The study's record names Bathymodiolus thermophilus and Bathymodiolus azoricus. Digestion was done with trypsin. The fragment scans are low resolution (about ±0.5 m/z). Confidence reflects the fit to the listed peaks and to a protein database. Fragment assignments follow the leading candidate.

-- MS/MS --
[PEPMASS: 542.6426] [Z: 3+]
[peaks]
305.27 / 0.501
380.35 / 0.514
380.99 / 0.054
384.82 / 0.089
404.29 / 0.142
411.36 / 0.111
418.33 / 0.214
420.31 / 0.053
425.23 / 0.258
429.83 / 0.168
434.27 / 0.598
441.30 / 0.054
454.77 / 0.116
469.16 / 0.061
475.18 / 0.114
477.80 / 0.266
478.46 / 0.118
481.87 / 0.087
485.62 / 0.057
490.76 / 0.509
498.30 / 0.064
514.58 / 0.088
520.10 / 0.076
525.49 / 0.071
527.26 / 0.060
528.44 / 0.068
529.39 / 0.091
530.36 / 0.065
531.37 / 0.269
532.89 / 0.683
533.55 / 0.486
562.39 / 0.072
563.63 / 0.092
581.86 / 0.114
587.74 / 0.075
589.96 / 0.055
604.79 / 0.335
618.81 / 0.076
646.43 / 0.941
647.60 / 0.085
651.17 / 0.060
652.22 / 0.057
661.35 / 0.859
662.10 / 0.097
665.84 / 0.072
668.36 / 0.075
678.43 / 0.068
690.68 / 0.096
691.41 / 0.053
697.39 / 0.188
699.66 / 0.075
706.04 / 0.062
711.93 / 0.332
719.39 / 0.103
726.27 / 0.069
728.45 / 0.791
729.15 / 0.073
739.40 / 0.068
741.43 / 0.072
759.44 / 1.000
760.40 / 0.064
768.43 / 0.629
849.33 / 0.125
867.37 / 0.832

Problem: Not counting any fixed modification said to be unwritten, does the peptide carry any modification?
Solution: Nope.

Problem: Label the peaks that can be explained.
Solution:
305.27: y(3)
380.35: y(7)(2+)
384.82: b(8)(2+)
418.33: y(4)
425.23: b(9)-18(2+)
429.83: y(8)(2+)
434.27: b(9)(2+)
481.87: b(10)-18(2+)
490.76: b(10)(2+)
531.37: y(5)
604.79: b(12)(2+)
646.43: y(6)
647.60: y(6) iso1
661.35: b(13)(2+)
697.39: b(7)
711.93: b(14)(2+)
719.39: y(14)-18(2+)
728.45: y(14)(2+)
759.44: y(7)
760.40: y(7) iso1
768.43: b(8)
867.37: b(9)

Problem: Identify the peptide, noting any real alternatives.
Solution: AVAKDPDAVIDILTGK
Chance of being right: 0.99

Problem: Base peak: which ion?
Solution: The peak at m/z 759.44 is assigned to y(7), which represents the last 7 residues (IDILTGK), charge 1+.

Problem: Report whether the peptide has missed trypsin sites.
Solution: Count: 1. Location: after K4.

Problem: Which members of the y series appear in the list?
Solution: y3, y4, y5, y6, y7, y8 and y14.